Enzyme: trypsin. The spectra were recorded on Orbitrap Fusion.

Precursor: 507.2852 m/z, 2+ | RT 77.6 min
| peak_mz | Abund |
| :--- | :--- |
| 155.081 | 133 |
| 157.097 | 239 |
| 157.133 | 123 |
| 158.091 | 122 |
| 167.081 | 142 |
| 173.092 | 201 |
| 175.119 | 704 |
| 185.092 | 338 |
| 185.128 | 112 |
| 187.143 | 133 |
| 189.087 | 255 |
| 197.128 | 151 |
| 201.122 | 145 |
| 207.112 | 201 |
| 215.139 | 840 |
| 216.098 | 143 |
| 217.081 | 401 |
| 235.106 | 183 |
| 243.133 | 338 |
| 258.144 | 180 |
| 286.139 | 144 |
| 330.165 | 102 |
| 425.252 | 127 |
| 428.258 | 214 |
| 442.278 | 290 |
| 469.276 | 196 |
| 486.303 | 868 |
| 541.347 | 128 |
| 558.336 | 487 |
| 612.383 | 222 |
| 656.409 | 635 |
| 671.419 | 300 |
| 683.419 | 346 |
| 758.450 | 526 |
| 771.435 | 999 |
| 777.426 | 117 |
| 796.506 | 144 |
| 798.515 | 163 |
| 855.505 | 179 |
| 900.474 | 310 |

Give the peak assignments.
y1 175.12
y4 486.30
y6 656.41
y7 771.44
y8 900.47
b2 243.13
y1-NH3 158.09
y4-NH3 469.28
a2 215.14
a3 330.17
int DGL 286.14

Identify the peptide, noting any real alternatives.
LEDGLPTIR [99%]
Probable co-eluting peptide: GVPSIAAQLR [z=2] - b2 157.10, y5 558.34, y6 671.42, y7 758.45, y8 855.51